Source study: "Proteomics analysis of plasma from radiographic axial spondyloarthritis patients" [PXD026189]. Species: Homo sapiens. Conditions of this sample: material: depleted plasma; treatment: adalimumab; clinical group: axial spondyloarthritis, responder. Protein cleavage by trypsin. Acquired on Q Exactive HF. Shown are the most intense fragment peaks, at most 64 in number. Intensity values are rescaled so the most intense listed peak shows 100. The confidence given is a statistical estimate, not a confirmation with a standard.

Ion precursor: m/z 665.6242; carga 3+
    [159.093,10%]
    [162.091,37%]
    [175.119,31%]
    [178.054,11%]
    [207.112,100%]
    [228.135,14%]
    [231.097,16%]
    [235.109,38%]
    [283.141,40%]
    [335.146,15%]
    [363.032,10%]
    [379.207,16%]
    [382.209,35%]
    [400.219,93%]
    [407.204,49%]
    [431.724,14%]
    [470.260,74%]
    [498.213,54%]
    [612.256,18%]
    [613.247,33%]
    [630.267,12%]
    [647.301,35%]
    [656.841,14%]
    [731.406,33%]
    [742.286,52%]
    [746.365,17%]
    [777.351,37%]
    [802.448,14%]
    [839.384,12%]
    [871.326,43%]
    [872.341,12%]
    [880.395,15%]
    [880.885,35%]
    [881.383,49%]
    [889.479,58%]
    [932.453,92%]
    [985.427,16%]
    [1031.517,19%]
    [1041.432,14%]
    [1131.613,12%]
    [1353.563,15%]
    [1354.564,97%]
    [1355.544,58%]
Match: FSPATHPSEGLEEN[Deamidated]YC[Carbamidomethyl]R
Probability correct: 0.95
Also possible: none
Modified residues: deamidation on N14 and carbamidomethylation on C16 | Elemental formula: C85H123N23O31S | Precursor mass error: +1.6 ppm | Bond coverage: 9 of 16 | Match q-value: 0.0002 | Precursor neutral mass: 1993.851 Da | Order taken from the database: F1-S2, P3-H6, P7-E9, G10-L11
Identified fragments:
| m/z | ion |
|---|---|
| 175.119 | y1 +R |
| 335.146 | y2 +C[Carbamidomethyl] |
| 498.213 | y3 +Y |
| 613.247 | y4 +N[Deamidated] |
| 742.286 | y5 +E |
| 871.326 | y6 +E |
| 1041.432 | y8 +GL |
| 1354.564 | y11 +PSE |
| 880.885 | y15 2+ |
| 235.109 | b2 +FS |
| 207.112 | a2 |
| 407.204 | internal PATH |
| 881.383 | y15 2+ M+1 |